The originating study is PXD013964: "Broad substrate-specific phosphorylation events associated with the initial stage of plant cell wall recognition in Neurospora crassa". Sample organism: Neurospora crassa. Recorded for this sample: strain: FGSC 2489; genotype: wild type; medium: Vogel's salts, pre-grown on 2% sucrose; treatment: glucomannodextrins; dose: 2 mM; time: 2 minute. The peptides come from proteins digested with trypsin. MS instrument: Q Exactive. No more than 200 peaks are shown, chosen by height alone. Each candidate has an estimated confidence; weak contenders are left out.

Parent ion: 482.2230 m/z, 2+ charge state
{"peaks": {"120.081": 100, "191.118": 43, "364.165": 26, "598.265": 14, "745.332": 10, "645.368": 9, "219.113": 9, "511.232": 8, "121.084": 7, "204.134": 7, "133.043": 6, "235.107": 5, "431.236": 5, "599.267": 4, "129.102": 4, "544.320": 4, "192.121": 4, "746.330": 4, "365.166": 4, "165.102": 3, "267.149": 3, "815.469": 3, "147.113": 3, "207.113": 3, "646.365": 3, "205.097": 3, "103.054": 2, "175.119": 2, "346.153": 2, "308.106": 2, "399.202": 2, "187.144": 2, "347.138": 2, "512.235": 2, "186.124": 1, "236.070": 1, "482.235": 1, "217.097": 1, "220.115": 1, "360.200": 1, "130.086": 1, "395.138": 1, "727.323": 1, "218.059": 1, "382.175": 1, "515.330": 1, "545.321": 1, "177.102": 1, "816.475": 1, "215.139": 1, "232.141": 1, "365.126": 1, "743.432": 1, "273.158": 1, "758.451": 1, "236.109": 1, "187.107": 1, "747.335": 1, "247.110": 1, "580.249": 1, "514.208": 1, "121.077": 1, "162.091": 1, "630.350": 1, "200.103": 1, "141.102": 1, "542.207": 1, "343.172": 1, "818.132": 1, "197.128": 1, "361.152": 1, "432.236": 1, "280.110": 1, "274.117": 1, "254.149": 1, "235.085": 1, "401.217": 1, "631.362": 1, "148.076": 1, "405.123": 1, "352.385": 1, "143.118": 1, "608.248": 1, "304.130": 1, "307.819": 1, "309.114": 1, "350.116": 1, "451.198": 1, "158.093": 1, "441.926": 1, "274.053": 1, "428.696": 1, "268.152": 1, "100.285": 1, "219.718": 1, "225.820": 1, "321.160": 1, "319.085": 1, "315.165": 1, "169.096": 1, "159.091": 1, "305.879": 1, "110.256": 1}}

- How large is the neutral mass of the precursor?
  The expression (m/z − 1.00728) × 2 evaluates to 962.431 Da.

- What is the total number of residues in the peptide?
  Number of residues: 8.

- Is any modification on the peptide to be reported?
  Yes, this peptide has carbamidomethylation on C6.

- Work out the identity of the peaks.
  147.113 y_1 +K, 204.134 y_2 +G, 364.165 y_3 +C[+57.0215], 511.232 y_4 +F, 598.265 y_5 +S, 745.332 y_6 +F, 219.113 b_2 +AF, 129.102 y_1-H2O, 130.086 y_1-NH3, 186.124 y_2-H2O, 187.107 y_2-NH3, 346.153 y_3-H2O, 347.138 y_3-NH3, 580.249 y_5-H2O, 727.323 y_6-H2O, 191.118 a_2, 207.113 FS-CO internal, 217.097 FS-H2O internal, 218.059 C[+57.0215]G internal, 235.107 FS internal, 280.110 FC[+57.0215]-CO internal, 308.106 FC[+57.0215] internal, 365.126 FC[+57.0215]G internal, 382.175 FFS internal, 395.138 SFC[+57.0215] internal, 542.207 FSFC[+57.0215] internal, 120.081 imm(F), 133.043 imm(C(cam)), 121.084 imm(F)+i, 192.121 a_2+i, 220.115 b_2+i, 236.109 FS internal+i, 365.166 y_3+i, 512.235 y_4+i, 599.267 y_5+i, 746.330 y_6+i, 747.335 y_6+2i

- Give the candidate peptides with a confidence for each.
  AFFSFC[+57.0215]GK - 99%